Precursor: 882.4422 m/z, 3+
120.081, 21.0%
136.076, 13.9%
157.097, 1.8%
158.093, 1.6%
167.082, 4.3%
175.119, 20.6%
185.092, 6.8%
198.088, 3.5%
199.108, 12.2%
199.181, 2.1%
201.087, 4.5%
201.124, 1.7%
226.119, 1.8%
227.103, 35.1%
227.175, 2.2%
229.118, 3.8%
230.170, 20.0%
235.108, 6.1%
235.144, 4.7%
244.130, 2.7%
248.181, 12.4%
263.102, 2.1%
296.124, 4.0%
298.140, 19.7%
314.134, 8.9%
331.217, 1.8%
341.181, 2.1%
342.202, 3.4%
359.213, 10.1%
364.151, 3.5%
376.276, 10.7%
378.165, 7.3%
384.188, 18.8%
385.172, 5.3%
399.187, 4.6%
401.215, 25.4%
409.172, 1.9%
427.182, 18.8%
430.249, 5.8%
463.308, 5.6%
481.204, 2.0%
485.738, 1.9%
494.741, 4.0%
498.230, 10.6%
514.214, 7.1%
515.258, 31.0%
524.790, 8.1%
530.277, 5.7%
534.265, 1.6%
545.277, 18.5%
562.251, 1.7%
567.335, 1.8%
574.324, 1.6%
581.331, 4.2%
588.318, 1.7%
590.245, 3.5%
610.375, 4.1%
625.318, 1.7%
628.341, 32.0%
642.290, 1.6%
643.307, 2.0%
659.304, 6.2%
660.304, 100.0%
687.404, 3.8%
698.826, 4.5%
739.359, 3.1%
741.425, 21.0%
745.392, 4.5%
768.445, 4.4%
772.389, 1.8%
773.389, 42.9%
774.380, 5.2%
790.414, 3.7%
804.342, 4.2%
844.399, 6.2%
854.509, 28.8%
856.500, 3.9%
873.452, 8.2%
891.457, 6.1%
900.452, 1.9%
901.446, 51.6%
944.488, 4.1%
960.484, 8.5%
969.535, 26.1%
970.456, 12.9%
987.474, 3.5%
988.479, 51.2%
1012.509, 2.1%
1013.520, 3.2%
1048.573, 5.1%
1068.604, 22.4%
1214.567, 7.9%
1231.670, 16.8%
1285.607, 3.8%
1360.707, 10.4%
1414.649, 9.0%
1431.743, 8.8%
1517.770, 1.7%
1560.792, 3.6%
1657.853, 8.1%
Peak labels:
660.304: b4+
901.446: b6+
988.479: b7+
773.389: b5+
227.103: int(PE)
628.341: y5+
515.258: y4+
854.509: y7+
969.535: y8+
401.215: y3+
1068.604: y9+
741.425: y6+
175.119: y1+
230.170: cleaved tag
298.140: int(PEA)
427.182: int(PEAE)
384.188: y3-NH3+
545.277: b3+
1231.670: y10+
136.076: imm(Y)
199.108: int(PE-CO)
498.230: y4-NH3+
1360.707: y11+
359.213: b1+
1414.649: b11+
314.134: int(SPE)
1431.743: y12+
960.484: a7+
873.452: a6+
1657.853: y14+
1214.567: b9+
378.165: int(YVD)
185.092: int(SP)
430.249: b2+
385.172: int(SPEA)
201.087: int(EA)
745.392: a5+
167.082: int(SP-H2O)
296.124: int(SPE-H2O)
1285.607: b10+
229.118: int(DI)
1560.792: y13+
364.151: int(AEY)
590.245: int(PEAEY)
342.202: int(DLL)
739.359: y19+++
227.175: int(LL)
199.181: int(LL-CO)
772.389: y13-NH3++
157.097: int(SP-CO)
331.217: a1+
201.124: int(DI-CO)
158.093: y1-NH3+
642.290: b4-H2O+
Matches: {"(tmt)-EADDIQSPEAEYVDLLLNPER": "99%"}
Modifications: a TMT 6/10/11-plex tag on the N-terminus; Elemental formula: C112[13C]4H182N27[15N]O42; Calculated mass: 2644.3071 Da; Precursor mass error: -0.9 ppm; Backbone bonds with an ion: 19 of 20; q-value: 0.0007; Cleavage: one end was not made by the enzyme

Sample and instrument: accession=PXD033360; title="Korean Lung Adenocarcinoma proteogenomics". The sample material stems from Homo sapiens. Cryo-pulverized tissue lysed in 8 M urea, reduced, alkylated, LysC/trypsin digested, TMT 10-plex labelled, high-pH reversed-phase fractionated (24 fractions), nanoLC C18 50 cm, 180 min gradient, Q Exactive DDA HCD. Conditions of this sample: material: lung tissue; clinical group: never-smoker lung adenocarcinoma without EGFR or ALK alteration; extract: tryptic peptides, high-pH reversed-phase fraction, global proteome; fraction: 7. Proteins were cut into peptides with trypsin. Fragmentation: HCD; instrument: Q Exactive.